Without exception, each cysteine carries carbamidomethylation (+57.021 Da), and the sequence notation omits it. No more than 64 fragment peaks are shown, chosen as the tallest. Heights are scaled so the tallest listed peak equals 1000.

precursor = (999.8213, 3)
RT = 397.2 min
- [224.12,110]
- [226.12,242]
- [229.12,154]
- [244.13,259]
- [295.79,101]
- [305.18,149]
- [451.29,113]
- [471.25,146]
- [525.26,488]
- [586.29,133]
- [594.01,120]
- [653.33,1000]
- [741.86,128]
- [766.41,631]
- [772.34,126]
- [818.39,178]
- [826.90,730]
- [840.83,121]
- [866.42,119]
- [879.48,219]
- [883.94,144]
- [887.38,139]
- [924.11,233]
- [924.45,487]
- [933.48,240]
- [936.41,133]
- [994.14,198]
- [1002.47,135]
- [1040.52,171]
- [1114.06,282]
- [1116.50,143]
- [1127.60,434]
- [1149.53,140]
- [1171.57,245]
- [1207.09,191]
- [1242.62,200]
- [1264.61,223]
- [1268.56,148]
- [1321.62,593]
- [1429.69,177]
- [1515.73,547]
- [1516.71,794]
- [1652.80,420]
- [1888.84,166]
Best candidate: LDKNDADFVDVIHSDADTFLLGAGYGTK
Chance of being right: 0.90
Modified residues: none; Backbone bonds with an ion: 13 of 27; Residues the ladder does not order: L1-D2, K3-N4, A6-D7, F8-I12, S14-A16, T18-F19, G22-A23, G24-Y25, G26-K28
Fragment ions:
m/z 229.12: b2+
m/z 244.13: int. DK
m/z 305.18: y3+
m/z 471.25: b4+
m/z 525.26: y5+
m/z 586.29: b5+
m/z 653.33: y7+
m/z 741.86: b13++
m/z 766.41: y8+
m/z 772.34: b7+
m/z 818.39: y16-NH3++
m/z 826.90: y16++
m/z 879.48: y9+
m/z 924.45: y18-NH3++
m/z 994.14: precursor-NH3+++
m/z 1127.60: y11+
m/z 1242.62: y12+
m/z 1515.73: y15+
m/z 1652.80: y16+

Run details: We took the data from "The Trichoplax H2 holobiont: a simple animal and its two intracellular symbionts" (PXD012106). Organism of origin: Trichoplax sp. H2. The sample: material: whole animals. Enzymatic digestion was performed using trypsin. The peptide ions were fragmented by HCD; the mass spectrometer was Q Exactive.